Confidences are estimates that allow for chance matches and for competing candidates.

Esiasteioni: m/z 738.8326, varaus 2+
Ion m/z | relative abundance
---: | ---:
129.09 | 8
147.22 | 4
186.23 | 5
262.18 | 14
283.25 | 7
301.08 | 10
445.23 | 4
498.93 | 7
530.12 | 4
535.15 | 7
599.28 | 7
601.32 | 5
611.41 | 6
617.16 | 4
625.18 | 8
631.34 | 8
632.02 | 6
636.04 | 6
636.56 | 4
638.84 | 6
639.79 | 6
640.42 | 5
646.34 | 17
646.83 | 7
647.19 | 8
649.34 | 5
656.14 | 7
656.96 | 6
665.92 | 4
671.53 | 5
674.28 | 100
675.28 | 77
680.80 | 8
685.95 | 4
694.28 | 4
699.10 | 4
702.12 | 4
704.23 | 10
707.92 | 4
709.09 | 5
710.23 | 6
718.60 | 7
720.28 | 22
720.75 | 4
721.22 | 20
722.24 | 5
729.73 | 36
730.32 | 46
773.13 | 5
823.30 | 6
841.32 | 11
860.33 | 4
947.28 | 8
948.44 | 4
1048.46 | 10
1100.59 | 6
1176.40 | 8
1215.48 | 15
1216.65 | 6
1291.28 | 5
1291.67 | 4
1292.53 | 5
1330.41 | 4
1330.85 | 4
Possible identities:
1. GKDQTSSHTSADDK (prob. 99%)
Elemental formula: C57H93N19O27
Precursor mass error: +1.2 ppm
Bond coverage: 12 of 13
Species: Mus musculus
Measured neutral mass: 1475.651 Da
Order taken from the database: S10-A11
Fragment matches: precursor-H2O++ (729.73); y12++ (646.34); b12+ (1215.48); y2+ (262.18); b8+ (841.32); b7+ (704.23); b3+ (301.08); y10+ (1048.46); y9+ (947.28); y1-H2O+ (129.09); y11+ (1176.40); b6-H2O+ (599.28); y5+ (535.15); b8-H2O+ (823.30); b12+ 13C (1216.65); b11+ (1100.59); y13++ (710.23); b5+ (530.12); y8+ (860.33); b13+ (1330.41); b6+ (617.16); y9+ 13C (948.44)

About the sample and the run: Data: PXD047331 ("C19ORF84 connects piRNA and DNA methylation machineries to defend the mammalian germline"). The specimen is from Mus musculus. Digestion: trypsin. Note that the data were acquired on Orbitrap Fusion Lumos with HCD fragmentation. The fragment scans are low resolution (about ±0.5 m/z).